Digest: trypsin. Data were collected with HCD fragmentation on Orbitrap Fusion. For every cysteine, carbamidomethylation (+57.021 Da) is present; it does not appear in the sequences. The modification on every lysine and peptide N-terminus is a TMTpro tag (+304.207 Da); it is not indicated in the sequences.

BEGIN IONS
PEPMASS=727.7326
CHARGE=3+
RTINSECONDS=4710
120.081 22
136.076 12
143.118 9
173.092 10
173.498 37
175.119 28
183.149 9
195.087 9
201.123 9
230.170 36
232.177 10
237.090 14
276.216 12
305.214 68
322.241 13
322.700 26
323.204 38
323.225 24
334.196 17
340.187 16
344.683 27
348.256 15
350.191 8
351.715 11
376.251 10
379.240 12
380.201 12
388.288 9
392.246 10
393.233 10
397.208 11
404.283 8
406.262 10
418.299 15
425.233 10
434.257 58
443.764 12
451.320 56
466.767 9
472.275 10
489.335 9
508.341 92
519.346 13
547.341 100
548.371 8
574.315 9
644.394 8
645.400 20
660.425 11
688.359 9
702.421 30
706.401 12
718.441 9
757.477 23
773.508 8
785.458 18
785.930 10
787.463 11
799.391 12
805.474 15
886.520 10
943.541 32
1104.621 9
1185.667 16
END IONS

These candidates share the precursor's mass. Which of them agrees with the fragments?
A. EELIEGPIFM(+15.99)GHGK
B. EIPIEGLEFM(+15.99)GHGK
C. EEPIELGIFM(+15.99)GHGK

B
b and y ions matched: 9 for A, 14 for B and 9 for C.

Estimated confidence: very strong
Fragment ions: 120.081 Imm-F, 195.087 int. GH, 305.214 whole tag, 323.204 y3^2, 340.187 int. PIE, 351.715 y4^2, 393.233 y5-CH4SO^2, 397.208 int. PIEG, 406.262 a1, 425.233 y5^2, 434.257 b1, 451.320 y1, 508.341 y2, 519.346 a2, 547.341 b2, 644.394 b3, 645.400 y3, 702.421 y4, 706.401 precursor-CH4SO^3, 757.477 b4, 785.458 y5-CH4SO, 886.520 b5, 943.541 b6, 1185.667 b8